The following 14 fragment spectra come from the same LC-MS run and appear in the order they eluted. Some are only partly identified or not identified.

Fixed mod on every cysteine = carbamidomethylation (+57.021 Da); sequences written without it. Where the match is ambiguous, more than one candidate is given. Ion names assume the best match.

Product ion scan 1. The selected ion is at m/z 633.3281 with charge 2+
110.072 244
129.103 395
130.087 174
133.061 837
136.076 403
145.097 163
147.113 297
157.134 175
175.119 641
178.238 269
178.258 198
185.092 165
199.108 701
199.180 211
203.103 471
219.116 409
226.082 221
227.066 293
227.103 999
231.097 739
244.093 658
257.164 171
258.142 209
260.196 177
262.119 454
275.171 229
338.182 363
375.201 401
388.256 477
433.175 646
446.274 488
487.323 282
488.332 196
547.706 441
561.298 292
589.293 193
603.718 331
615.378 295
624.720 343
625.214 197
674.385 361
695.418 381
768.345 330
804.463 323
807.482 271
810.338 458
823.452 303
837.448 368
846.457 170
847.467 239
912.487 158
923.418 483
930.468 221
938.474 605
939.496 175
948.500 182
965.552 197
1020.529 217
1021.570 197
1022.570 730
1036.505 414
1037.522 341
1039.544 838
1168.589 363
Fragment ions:
129.103  y_1-H2O
130.087  y_1-NH3
136.076  Imm-Y
147.113  y_1
226.082  b_2-H2O
227.066  b_2-NH3
244.093  b_2
258.142  y_2-NH3
275.171  y_2
388.256  y_3
487.323  y_4
1021.570  y_10
1022.570  y_10+i
Possible identities:
  DQGGTGYVVLQK selected as M+1 (confidence 85%)
  something unlisted (confidence 15%)

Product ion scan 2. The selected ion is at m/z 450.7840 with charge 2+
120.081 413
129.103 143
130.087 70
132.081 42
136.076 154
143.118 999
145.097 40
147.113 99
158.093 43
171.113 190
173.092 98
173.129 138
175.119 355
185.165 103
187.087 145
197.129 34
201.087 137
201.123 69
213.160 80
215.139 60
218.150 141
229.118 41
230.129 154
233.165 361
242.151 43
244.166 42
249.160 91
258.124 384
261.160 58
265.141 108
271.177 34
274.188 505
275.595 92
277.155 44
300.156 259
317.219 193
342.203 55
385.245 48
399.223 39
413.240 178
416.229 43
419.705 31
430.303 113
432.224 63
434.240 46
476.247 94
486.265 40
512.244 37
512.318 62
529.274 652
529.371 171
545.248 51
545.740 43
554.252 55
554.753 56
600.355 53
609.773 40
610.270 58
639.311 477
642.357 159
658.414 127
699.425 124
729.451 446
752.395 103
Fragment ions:
129.103  y_1-H2O
130.087  y_1-NH3
143.118  a_2
147.113  y_1
171.113  b_2
201.123  y_2-NH3
218.150  y_2
242.151  b_3
300.156  internal-AEV
317.219  y_3
342.203  internal-EVI
413.240  internal-IAEV
430.303  y_4
529.371  y_5
658.414  y_6
729.451  y_7
Possible identities:
  GIAEVIVAK selected as M+1 (confidence 99%)

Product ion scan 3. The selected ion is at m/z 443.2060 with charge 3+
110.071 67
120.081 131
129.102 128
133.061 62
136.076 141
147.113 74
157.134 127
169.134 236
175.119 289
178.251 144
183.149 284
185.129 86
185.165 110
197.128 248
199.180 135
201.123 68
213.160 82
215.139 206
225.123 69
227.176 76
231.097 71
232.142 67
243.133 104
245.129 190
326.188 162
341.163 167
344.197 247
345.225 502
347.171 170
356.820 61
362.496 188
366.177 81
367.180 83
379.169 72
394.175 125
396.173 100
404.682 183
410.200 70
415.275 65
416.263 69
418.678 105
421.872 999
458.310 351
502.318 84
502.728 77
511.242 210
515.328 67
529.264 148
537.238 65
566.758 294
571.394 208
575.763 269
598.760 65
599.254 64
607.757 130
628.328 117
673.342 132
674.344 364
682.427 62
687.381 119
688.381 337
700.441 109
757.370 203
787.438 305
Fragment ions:
175.119  y_1
215.139  a_2
225.123  b_2-H2O
232.142  y_2
243.133  b_2
345.225  y_3
362.496  y_9³⁺
421.872  precursor-CH4SO³⁺
575.763  y_10-CH4SO²⁺
598.760  y_10-H2O²⁺
599.254  y_10-NH3²⁺
607.757  y_10²⁺
Possible identities:
  LENVDLNM(ox)LGR + a calcium ion in place of two protons (+37.947 Da) (site open) (confidence 40%)
  something unlisted (confidence 60%)

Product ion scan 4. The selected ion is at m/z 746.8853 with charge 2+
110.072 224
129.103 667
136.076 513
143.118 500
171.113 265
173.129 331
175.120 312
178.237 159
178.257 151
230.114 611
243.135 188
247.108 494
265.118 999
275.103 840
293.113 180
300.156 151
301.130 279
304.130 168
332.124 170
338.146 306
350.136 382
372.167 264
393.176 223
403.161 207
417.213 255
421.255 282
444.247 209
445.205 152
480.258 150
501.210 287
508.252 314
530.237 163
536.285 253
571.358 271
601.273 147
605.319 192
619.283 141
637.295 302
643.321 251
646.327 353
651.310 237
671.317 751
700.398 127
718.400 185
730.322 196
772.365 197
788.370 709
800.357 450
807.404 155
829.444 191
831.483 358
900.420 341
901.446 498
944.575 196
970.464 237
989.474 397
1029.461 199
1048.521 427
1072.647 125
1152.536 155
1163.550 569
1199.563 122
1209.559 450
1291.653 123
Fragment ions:
110.072  Imm-H
173.129  a_2
175.120  y_1
421.255  y_3
444.247  b_4
536.285  y_4
601.273  b_10-NH3²⁺
646.327  y_10²⁺
651.310  y_5
788.370  y_6
901.446  y_7
1048.521  y_8
1163.550  y_9
1291.653  y_10
Possible identities:
  SLKDFLHDDFVR selected as M+1 (confidence 99%)

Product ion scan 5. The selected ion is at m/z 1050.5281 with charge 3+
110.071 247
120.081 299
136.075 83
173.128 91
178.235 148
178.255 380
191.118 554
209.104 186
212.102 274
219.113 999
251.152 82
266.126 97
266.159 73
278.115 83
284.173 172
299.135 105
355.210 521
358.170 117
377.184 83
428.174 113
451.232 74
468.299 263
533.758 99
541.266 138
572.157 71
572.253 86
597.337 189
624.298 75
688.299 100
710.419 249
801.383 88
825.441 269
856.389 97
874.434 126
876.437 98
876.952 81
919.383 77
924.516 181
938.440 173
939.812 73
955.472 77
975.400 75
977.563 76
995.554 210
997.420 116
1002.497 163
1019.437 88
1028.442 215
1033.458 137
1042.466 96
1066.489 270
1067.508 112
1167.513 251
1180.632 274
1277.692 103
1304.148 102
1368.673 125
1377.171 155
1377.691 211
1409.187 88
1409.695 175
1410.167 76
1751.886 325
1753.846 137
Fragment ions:
110.071  Imm-H
120.081  Imm-F
191.118  a_2
209.104  internal-HA
212.102  internal-PN
219.113  b_2
251.152  internal-IH
266.126  internal-HQ
299.135  internal-PNS
355.210  y_3
451.232  internal-EIHA
468.299  y_4
541.266  internal-PNSEI
572.253  internal-PMGGTQ
597.337  y_5
688.299  internal-PNSEIM(ox)
710.419  y_6
825.441  y_7
876.437  y_17²⁺
924.516  y_8
995.554  y_9
1180.632  y_11
1409.187  y_26²⁺
1409.695  y_26²⁺+i
1751.886  y_17
Possible identities:
  FALPNSEIM(ox)IHQPMGGTQGQAVDIEIHAK selected as M+1 (confidence 85%)
  something unlisted (confidence 15%)

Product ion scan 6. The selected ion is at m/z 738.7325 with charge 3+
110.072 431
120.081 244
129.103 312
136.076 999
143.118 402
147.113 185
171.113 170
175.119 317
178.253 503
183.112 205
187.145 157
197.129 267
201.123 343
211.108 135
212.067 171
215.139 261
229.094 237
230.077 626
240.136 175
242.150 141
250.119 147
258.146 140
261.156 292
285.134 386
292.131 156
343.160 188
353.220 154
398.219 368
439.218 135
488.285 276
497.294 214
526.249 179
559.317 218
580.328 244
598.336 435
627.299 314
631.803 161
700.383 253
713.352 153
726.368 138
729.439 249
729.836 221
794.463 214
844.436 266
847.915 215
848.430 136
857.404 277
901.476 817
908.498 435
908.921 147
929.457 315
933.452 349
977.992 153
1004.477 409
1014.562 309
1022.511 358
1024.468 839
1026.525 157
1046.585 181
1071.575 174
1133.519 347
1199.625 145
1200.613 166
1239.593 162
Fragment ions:
110.072  Imm-H
120.081  Imm-F
129.103  y_1-H2O
136.076  Imm-Y
147.113  y_1
230.077  internal-GDG
242.150  internal-GLA
261.156  y_2
285.134  b_2
343.160  internal-IGDG
398.219  b_3
488.285  y_5
497.294  b_4
559.317  y_6
580.328  b_5-H2O
598.336  b_5
729.439  y_8
794.463  b_7
901.476  y_10
908.498  b_8
1014.562  y_11
1071.575  b_9
1199.625  b_10
Possible identities:
  FHLVTPVNYQIGDGLAGAVNK selected as M+1 (confidence 99%)

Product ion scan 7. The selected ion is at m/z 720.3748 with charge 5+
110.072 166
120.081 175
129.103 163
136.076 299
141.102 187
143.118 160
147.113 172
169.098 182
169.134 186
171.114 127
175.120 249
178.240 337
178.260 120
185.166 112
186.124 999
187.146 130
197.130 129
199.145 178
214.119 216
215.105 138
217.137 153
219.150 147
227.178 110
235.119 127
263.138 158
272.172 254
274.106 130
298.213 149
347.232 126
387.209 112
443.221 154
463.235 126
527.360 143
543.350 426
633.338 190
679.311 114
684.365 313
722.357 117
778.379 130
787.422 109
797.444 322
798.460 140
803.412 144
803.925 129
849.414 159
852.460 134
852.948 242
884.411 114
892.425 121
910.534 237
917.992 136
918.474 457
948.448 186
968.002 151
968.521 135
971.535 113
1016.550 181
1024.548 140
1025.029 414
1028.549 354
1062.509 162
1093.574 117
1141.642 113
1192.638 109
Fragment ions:
110.072  Imm-H
129.103  y_1-H2O
147.113  y_1
186.124  a_2
214.119  b_2
274.106  internal-GDT
347.232  y_3
543.350  y_5
633.338  internal-PHEVVA
803.412  y_14²⁺
852.948  y_15²⁺
892.425  b_8
918.474  y_16²⁺
968.002  y_17²⁺
1025.029  y_18²⁺
1062.509  b_10
Possible identities:
  NVTDPHEVVAVGDTINVMVLRPEN(deam)EEGHPVLSK selected as M+2 (confidence 80%)
  NVTDPHEVVAVGDTINVMVLRPENEEGHPVLSK selected as M+3 (confidence 10%)
A deamidated peptide is hard to tell from a heavier isotope of the unmodified one.

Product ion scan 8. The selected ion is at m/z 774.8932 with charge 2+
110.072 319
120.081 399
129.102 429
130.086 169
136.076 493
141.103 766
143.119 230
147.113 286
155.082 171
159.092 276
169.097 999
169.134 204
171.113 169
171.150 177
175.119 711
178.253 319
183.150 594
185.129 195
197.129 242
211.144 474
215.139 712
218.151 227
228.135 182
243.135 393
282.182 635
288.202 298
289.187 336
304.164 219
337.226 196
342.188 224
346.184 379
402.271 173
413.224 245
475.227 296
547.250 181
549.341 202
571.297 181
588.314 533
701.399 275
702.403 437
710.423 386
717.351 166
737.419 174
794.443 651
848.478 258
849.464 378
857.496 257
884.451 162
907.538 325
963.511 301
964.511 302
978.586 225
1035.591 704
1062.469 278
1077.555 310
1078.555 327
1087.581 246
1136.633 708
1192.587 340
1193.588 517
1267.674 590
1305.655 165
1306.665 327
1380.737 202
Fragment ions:
120.081  Imm-F
175.119  y_1
215.139  a_2
243.135  b_2
346.184  y_3
475.227  y_4
588.314  y_5
701.399  y_6
702.403  y_6+i
848.478  y_7
1305.655  y_11
1306.665  y_11+i
Possible identities:
  ELLDNN(deam)FILENGR selected as M+1 (confidence 45%)
  ELLDN(deam)NFILENGR selected as M+1 (confidence 40%)

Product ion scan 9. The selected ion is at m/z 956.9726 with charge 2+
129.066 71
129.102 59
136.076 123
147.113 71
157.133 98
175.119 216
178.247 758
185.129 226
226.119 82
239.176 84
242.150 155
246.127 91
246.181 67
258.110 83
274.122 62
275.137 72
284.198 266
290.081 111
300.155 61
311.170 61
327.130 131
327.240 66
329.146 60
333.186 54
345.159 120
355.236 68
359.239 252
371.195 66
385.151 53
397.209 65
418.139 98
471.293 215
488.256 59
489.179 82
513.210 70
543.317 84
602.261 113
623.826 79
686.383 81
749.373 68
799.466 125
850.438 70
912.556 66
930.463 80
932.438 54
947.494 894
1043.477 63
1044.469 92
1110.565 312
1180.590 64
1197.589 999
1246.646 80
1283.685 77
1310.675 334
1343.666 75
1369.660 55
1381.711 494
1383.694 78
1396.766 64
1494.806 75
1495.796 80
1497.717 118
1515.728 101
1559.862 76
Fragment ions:
129.066  b_2
136.076  Imm-Y
157.133  internal-IA-CO
175.119  y_1
185.129  internal-IA
246.127  internal-CI-CO
258.110  b_3
274.122  internal-CI
290.081  internal-EC
300.155  internal-ADL
345.159  internal-CIA
359.239  y_3
371.195  internal-ADLA
418.139  b_4
513.210  b_5-H2O
602.261  b_6
850.438  y_8
930.463  y_9-NH3
947.494  y_9
1110.565  y_10
1197.589  y_11
1310.675  y_12
1381.711  y_13
1494.806  y_14
Possible identities:
  GAECIAISYPGFTADLAR selected as M+1 (confidence 99%)

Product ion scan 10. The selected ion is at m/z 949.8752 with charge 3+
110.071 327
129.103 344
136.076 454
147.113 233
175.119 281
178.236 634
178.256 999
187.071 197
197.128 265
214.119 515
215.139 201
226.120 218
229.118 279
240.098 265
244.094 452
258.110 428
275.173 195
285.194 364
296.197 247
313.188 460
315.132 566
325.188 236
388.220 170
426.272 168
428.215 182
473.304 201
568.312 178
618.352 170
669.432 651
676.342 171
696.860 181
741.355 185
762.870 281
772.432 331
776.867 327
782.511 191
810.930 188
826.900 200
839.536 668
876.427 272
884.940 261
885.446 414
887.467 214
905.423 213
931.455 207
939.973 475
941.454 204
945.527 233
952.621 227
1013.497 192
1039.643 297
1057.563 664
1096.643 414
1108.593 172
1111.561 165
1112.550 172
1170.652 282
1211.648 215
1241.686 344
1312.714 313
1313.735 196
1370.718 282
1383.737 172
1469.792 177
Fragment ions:
110.071  Imm-H
129.103  y_1-H2O
147.113  y_1
214.119  b_3
275.173  y_3
285.194  a_4
296.197  internal-PVV
313.188  b_4
426.272  b_5
473.304  y_5
669.432  y_7
782.511  y_8
839.536  y_9
952.621  y_10
1039.643  y_11
Possible identities:
  AAAVITETGGLSSHAAVTGLSLGIPVVVGAK selected as M+1 (confidence 90%)

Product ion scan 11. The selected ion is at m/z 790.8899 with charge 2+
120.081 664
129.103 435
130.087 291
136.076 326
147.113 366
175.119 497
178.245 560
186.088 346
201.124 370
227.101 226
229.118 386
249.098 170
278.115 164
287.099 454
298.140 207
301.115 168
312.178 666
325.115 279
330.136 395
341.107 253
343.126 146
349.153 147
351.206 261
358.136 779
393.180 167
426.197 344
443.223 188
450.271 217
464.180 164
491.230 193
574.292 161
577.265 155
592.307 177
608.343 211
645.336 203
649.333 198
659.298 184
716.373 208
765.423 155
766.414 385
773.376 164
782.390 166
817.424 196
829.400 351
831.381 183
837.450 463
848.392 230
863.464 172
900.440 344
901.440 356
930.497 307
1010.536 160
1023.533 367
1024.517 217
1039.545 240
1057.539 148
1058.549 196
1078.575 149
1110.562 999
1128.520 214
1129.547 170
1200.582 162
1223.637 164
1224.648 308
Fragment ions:
120.081  Imm-F
129.103  y_1-H2O
130.087  y_1-NH3
147.113  y_1
287.099  b_3
341.107  b_4-NH3
351.206  y_3
358.136  b_4
450.271  y_4
608.343  y_6
766.414  y_8
782.390  precursor-NH3²⁺
837.450  y_9
1023.533  y_10
1110.562  y_11
1223.637  y_12
Possible identities:
  N(deam)GNAISWASAGTVGFK (confidence 85%)
  NGN(deam)AISWASAGTVGFK (confidence 15%)
These differ only in where the modification sits.

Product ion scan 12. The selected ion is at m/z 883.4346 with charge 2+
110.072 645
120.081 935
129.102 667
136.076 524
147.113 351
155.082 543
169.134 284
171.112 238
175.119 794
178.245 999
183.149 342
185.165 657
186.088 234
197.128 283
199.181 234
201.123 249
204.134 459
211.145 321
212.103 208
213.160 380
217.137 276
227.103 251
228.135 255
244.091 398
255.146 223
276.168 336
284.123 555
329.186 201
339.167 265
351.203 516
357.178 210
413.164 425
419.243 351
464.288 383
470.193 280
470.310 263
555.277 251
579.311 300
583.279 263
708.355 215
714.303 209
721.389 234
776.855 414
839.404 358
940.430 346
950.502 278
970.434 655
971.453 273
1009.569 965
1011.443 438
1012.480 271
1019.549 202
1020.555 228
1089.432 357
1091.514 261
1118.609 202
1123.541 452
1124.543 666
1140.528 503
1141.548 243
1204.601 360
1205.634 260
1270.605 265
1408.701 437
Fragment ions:
120.081  Imm-F
129.102  y_1-H2O
147.113  y_1
185.165  a_2
204.134  y_2
213.160  b_2
284.123  internal-PGE
351.203  y_3
413.164  internal-PGEE
464.288  y_4
579.311  y_5
708.355  y_6
776.855  y_14²⁺
839.404  y_7
970.434  y_8
1140.528  y_10
Possible identities:
  VLPGEEGIMMEDIFGK selected as M+1 (confidence 99%)

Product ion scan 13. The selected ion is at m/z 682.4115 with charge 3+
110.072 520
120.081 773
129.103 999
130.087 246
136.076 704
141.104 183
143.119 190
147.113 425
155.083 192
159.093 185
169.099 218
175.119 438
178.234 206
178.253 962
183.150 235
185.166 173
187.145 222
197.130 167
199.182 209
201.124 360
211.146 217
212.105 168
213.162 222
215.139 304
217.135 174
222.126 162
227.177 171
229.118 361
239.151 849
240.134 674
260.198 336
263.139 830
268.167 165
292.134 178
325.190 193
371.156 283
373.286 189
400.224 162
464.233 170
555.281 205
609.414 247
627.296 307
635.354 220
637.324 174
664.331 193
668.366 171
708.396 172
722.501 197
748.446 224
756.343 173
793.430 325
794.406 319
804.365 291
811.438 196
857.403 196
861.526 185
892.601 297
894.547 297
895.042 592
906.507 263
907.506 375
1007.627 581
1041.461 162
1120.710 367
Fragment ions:
110.072  Imm-H
120.081  b_2-H2O²⁺
129.103  y_1-H2O
130.087  y_1-NH3
147.113  y_1
169.099  b_3-NH3²⁺
187.145  y_3²⁺
239.151  b_2-H2O
240.134  b_2-NH3
260.198  y_2
371.156  internal-PGTD
373.286  y_3
555.281  internal-PGTDLA
609.414  y_5
722.501  y_6
793.430  b_8-H2O
794.406  b_8-NH3
811.438  b_8
892.601  y_8
894.547  y_17²⁺
895.042  y_17²⁺+i
906.507  b_9-H2O
907.506  b_9-NH3
1007.627  y_9
1120.710  y_10
Possible identities:
  QKPGTDLALLN(deam)GLLHVIIK selected as M+1 (confidence 85%)
  something unlisted (confidence 15%)

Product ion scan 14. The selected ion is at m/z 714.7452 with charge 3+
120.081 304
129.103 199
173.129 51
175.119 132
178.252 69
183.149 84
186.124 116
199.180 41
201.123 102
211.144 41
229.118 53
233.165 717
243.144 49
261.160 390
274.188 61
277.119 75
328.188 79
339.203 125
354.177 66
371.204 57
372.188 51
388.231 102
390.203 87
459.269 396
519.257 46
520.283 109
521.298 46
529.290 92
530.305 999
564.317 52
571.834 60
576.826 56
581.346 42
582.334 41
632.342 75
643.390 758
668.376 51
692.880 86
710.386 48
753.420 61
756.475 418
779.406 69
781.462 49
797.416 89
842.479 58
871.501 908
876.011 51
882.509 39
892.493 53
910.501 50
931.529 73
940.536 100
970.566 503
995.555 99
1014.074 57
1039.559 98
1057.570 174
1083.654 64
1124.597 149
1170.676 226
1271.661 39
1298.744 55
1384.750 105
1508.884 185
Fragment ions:
120.081  Imm-F
173.129  internal-SL-CO
175.119  y_1
183.149  internal-PI-CO
186.124  internal-GK
201.123  internal-SL
211.144  internal-PI
229.118  internal-DL
233.165  a_2
243.144  internal-GGK
261.160  b_2
274.188  y_2
277.119  internal-FE
328.188  internal-LVD
339.203  internal-PIQ
371.204  y_3-NH3
372.188  internal-EGGK
388.231  y_3
390.203  b_3
459.269  y_4
520.283  b_10-H2O²⁺
529.290  b_10²⁺
530.305  y_5
576.826  b_11-H2O²⁺
632.342  b_6
643.390  y_6
692.880  b_13²⁺
756.475  y_7
842.479  b_8
871.501  y_8
876.011  y_17²⁺
931.529  y_18-H2O²⁺
940.536  y_18²⁺
970.566  y_9
1014.074  y_19²⁺
1039.559  b_10-H2O
1057.570  b_10
1083.654  y_10
1170.676  y_11
1298.744  y_12
1384.750  b_13
1508.884  y_14
Possible identities:
  IFEGGKPIQSLVDLIAANVR selected as M+2 (confidence 99%)

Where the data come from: Taxon: Moorella thermoacetica ATCC 39073. The sample: strain: ATCC 39073. The digesting enzyme was trypsin. Which instrument and fragmentation? Orbitrap Fusion Lumos and HCD.